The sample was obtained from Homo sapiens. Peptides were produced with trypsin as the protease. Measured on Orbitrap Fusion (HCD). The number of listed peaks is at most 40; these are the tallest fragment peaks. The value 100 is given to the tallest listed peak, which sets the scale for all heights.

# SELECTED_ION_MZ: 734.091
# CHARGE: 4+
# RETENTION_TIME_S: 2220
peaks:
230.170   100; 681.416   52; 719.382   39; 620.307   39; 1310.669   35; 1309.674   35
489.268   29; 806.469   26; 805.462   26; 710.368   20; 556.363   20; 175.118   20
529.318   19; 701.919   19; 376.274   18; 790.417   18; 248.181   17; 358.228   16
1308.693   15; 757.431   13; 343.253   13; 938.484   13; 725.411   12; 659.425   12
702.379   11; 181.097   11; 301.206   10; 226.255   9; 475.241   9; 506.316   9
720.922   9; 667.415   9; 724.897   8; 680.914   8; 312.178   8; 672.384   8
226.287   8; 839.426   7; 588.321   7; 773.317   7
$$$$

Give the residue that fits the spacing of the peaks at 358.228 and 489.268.
The two peaks differ by 131.040; this matches methionine (M), residue mass 131.040.

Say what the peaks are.
y1 +R	175.118
y2 +H	312.178
y3 +Y	475.241
y4 +L	588.321
y5 +N	702.379
y6 +H	839.426
y11++	773.317
b1 +(tmt)-Q	358.228
b2 +M	489.268
b3 +M	620.307
b4 +V	719.382
b5 +A	790.417
cleaved tag	230.170

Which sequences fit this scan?
(tmt)-QMMVASGNQLVEC(cam)QEC(cam)HNLYHR
Reliability: 99%
Alternatives: none

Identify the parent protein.
Integrator complex subunit 12 (INTS12, Q96CB8), residues 167 to 188.